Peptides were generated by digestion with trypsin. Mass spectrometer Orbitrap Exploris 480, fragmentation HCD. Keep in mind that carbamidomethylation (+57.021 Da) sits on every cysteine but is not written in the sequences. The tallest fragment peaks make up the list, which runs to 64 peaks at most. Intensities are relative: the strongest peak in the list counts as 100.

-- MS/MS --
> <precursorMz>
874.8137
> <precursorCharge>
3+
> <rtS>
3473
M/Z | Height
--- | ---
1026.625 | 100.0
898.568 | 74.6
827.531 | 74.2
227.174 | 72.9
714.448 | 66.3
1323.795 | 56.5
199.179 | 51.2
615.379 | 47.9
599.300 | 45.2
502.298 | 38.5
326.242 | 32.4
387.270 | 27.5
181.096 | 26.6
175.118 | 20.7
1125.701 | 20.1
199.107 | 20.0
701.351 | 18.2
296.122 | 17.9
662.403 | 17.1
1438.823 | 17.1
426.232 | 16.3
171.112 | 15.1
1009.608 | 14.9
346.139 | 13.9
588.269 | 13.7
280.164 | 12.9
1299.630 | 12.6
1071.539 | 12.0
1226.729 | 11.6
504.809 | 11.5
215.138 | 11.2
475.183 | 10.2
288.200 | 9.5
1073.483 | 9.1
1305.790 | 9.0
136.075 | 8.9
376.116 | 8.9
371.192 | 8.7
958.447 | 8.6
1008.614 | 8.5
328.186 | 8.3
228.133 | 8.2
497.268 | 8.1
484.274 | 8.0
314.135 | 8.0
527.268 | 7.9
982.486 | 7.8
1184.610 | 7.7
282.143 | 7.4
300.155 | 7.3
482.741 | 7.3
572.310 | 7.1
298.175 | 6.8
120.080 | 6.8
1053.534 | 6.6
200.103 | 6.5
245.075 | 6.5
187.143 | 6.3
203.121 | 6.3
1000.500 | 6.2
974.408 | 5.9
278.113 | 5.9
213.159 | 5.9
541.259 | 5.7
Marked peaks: 1026.63 (y9); 898.57 (y8); 827.53 (y7); 227.17 (b2); 714.45 (y6); 1323.80 (y12); 199.18 (a2); 615.38 (y5); 599.30 (int PTTALD); 502.30 (y4); 326.24 (b3); 387.27 (y3); 181.10 (int PT-18); 175.12 (y1); 1125.70 (y10); 199.11 (int PT); 701.35 (b6); 296.12 (int DPT-18); 662.40 (y12^2); 1438.82 (y13); 426.23 (int PTVQ); 171.11 (int PT-28); 1009.61 (y9-17); 346.14 (int VMD); 280.16 (int PTV-18); 1299.63 (b12); 1071.54 (b10); 1226.73 (y11); 504.81 (y9-18^2); 475.18 (int VMDE); 1305.79 (y12-18); 376.12 (int MDE); 371.19 (int PTTA); 1008.61 (y9-18); 328.19 (int VLD); 228.13 (int VQ); 497.27 (int PTVQA); 484.27 (int PTTAL); 314.14 (int DPT); 982.49 (b9-18); 1184.61 (b11); 282.14 (int PTT-18); 300.16 (int PTT); 572.31 (b5); 298.18 (int PTV); 1053.53 (b10-18); 200.10 (int QA); 245.08 (int DE); 1000.50 (b9); 213.16 (int LV)
Proposed peptides: {"ILVMDEPTTALDPTVQALVLDIVR": "fair", "IIVMDEPTTALDPTVQALVLDVIR": "speculative"}
Another sequence also explains some of the peaks.